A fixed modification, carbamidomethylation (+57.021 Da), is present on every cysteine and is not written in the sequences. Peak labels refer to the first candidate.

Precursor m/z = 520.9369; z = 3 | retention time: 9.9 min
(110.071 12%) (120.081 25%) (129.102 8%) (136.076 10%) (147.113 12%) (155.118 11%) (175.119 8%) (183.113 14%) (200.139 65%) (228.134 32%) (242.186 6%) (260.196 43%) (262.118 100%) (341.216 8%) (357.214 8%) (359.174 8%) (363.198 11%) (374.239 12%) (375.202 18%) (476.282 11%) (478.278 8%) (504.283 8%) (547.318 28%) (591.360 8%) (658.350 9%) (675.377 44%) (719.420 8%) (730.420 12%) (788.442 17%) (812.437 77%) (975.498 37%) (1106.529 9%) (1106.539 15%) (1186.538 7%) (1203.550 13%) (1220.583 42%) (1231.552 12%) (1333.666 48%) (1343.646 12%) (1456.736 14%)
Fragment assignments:
ion	m/z
immonium H	110.071
immonium Y	136.076
y1	175.119
a2	200.139
b2	228.134
b3	341.216
int. LNM	359.174
y3	363.198
y4	476.282
y5	547.318
y6-17	658.350
y6	675.377
y7	812.437
y8	975.498
y9	1106.539
y10-17	1203.550
y10	1220.583
y11	1333.666
Proposed peptide: NLLNMYHQALSTR
Estimated confidence: 0.99
PTMs: none
Theoretical neutral mass: 1559.7878 Da
Bond coverage: 10 of 12
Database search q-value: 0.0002
Order not fixed by the main ion series: N1-L2, S11-T12

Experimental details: The sample was digested using trypsin. Which instrument? Orbitrap Fusion Lumos.